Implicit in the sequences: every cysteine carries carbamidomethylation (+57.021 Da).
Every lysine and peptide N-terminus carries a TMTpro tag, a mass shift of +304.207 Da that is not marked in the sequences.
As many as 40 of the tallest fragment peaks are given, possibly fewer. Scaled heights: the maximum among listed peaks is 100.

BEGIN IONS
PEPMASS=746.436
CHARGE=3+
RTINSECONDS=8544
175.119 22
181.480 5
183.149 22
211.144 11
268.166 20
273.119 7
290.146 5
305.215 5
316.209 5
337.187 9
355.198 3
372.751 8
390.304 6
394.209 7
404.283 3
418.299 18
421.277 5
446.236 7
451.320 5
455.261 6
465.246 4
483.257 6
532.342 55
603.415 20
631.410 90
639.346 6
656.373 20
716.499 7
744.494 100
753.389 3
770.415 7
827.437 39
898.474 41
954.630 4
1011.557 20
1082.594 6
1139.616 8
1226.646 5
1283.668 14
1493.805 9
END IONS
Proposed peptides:
1. INVLPLGSGAIAGNPLGVDR - 99%
Modified residues: only the fixed ones | Chemical formula: C93[13C]7H170N26[15N]2O29 | Calculated monoisotopic mass: 2236.2864 Da | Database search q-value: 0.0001 | Observed mass: 2236.286 Da
Fragment assignments:
mz,ion
175.119,y1
183.149,int(LP-CO)
211.144,int(LP)
268.166,int(PLG)
273.119,y2-NH3
290.146,y2
305.215,cleaved tag
355.198,int(PLGS)
390.304,a1
418.299,b1
446.236,y4
483.257,int(PLGSGA)
532.342,b2
603.415,a3
631.410,b3
639.346,y6-NH3
656.373,y6
716.499,a4
744.494,b4
753.389,y7-NH3
770.415,y7
827.437,y8
898.474,y9
954.630,b6
1011.557,y10
1082.594,y11
1139.616,y12
1226.646,y13
1283.668,y14
1493.805,y16

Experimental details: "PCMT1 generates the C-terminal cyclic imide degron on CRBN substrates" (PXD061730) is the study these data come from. Species in the dataset: Homo sapiens and Mus musculus. Experimental condition: run type: fraction series; material: hippocampus; tmt channels: wild type and Crbn knockout mice (4 each); fraction: 7. Enzyme used for proteolysis: trypsin. Acquisition: HCD on Orbitrap Eclipse.